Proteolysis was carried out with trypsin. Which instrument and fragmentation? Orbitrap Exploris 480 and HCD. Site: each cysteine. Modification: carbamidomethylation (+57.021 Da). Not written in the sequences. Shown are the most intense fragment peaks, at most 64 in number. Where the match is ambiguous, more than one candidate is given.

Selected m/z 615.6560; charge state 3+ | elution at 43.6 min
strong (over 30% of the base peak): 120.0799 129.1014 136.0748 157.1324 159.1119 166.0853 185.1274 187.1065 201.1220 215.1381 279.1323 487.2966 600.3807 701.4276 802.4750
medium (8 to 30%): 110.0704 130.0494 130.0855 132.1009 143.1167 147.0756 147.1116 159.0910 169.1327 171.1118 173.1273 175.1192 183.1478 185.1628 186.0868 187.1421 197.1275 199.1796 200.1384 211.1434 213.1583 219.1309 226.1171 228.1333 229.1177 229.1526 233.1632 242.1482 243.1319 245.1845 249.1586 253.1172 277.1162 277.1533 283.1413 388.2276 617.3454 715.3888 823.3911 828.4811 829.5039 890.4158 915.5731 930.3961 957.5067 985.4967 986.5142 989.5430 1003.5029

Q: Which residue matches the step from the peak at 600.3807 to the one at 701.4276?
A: Taking the difference yields 101.0469, in agreement with threonine (T), residue mass 101.0477.

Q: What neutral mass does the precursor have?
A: Neutral mass: 1843.946 Da; formula: (m/z − 1.00728) × 3.

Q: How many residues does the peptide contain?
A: The peptide has 17 residues.

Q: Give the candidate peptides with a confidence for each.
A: IAEDVDSEALTTLVVNR
Conf.: 99%
Other contenders: -

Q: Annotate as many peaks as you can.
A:
* 175.12 = y1
* 388.23 = y3
* 487.30 = y4
* 600.38 = y5
* 701.43 = y6
* 802.48 = y7
* 185.13 = b2
* 930.40 = b9
* 157.13 = a2

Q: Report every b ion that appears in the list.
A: b2 and b9.

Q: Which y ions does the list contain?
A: y1, y3, y4, y5, y6 and y7.

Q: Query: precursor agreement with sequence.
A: Using the theoretical m/z of 615.6582, one obtains an error of -3.5 ppm.